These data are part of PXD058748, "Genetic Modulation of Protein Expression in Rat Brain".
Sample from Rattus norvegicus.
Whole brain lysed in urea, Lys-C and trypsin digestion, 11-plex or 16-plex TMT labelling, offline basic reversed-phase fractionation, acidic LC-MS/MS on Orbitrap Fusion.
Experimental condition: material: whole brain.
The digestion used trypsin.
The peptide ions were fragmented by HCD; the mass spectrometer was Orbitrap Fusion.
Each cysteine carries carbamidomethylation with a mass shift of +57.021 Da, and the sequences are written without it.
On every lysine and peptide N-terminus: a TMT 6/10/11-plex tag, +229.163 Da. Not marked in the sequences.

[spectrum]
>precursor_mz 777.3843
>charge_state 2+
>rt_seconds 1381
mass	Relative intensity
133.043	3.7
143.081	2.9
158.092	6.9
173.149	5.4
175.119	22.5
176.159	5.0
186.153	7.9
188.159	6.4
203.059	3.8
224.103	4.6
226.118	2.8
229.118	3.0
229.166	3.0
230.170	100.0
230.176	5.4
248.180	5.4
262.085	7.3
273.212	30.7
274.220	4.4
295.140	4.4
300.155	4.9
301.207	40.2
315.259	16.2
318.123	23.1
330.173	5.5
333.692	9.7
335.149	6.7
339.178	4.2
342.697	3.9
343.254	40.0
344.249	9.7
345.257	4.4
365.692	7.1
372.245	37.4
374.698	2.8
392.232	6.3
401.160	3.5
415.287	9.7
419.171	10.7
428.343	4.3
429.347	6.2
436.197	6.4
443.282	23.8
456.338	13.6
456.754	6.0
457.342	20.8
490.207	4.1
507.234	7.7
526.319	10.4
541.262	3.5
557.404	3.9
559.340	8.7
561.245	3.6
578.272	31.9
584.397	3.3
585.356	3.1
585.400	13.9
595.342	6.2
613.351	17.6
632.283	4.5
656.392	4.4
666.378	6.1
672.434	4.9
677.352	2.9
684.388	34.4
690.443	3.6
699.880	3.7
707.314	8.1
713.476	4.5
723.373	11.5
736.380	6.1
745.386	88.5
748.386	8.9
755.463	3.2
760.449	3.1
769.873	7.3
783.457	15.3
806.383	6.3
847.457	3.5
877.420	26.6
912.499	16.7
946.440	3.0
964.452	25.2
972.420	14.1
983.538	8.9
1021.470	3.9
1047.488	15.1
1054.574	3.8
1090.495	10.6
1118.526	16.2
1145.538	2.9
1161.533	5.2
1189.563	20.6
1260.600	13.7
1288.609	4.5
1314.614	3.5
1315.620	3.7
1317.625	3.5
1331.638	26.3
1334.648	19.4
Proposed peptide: AAAM[Oxidation]SAVEAATCR
Probability: 99%
Also possible: none
Mods: oxidation on M4; Precursor error: -0.0 ppm; Matched intensity: 62%; Bonds covered: 12 of 12; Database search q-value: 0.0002; Protein: Pyrroline-5-carboxylate reductase 3 (Pycr3, Q5PQJ6); Taxon: Rattus norvegicus; Neutral mass: 1552.754 Da
Interpreted peaks: intact tag = 230.170, precursor-CH4SO(2+) = 745.386, b1 = 301.207, b2 = 372.245, b6-CH4SO = 684.388, y5 = 578.272, a1 = 273.212, y8 = 877.420, y9 = 964.452, b3 = 443.282, y2-NH3 = 318.123, y1 = 175.119, y12-CH4SO = 1189.563, b5-CH4SO = 613.351, b8-CH4SO = 912.499, y11-CH4SO = 1118.526, b7-CH4SO = 783.457, y10-CH4SO = 1047.488, y3-NH3 = 419.171, b4-CH4SO = 526.319, a3 = 415.287, a2 = 344.249, b9-CH4SO = 983.538, b6 = 748.386, y6 = 707.314, y4 = 507.234, y1-NH3 = 158.092, y2 = 335.149, y3 = 436.197, y7 = 806.383, int AVE = 300.155, y4-NH3 = 490.207, b10-CH4SO = 1054.574, imm C(cam) = 133.043, y5-NH3 = 561.245, b7 = 847.457, y9-H2O = 946.440, b5 = 677.352